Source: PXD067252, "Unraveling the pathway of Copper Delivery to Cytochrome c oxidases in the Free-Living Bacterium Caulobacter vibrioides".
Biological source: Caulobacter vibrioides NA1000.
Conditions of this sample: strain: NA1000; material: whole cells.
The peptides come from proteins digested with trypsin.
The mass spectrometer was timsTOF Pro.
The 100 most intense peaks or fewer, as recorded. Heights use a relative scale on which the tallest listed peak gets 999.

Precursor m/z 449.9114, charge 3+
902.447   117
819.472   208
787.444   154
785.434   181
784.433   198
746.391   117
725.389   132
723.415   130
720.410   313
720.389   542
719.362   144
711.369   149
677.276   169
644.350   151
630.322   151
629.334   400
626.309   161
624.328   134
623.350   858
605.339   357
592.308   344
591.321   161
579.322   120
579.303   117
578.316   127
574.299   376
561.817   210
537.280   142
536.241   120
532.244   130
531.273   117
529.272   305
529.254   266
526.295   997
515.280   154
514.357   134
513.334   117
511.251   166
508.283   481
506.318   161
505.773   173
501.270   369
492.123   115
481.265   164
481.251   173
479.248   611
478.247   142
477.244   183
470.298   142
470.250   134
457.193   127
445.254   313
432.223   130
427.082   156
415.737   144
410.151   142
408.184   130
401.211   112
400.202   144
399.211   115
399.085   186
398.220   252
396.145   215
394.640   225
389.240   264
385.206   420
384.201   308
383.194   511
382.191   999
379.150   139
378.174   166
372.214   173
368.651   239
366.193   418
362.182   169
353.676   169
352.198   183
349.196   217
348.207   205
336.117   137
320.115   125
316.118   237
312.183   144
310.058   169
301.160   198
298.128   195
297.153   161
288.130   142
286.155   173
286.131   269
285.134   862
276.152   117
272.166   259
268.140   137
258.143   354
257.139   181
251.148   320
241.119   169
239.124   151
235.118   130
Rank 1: MIHFVPPHLEK (very high, 99%)
Formula: C64H98N16O14S | Theoretical neutral mass: 1346.7169 Da | Error: -3.4 ppm | Share of listed intensity explained: 36% | Cleavages seen: 7 of 10 | From protein: Citrate lyase beta subunit (CCNA_03094, A0A0H3CAR4) | Residues: 32-42 | Observed mass: 1346.712 Da | Residues whose order the peaks leave open: M1-H3, E10-K11
Fragment annotation: 382.19 (b3), 526.30 (y4), 623.35 (y5), 383.19 (b3 isotope), 508.28 (y4-H2O), 574.30 (int(PPHLE)), 605.34 (y5-H2O), 258.14 (y2-H2O), 592.31 (b10-H2O(2+)), 445.25 (int(PPHL)), 720.41 (y6), 384.20 (int(HFV)), 529.25 (b4), 389.24 (y3), 398.22 (int(IHF)), 819.47 (y7), 352.20 (y6-NH3(2+)), 477.24 (int(PHLE)), 372.21 (y3-NH3), 511.25 (b4-H2O), 312.18 (y5(2+)), 725.39 (b6), 276.15 (y2)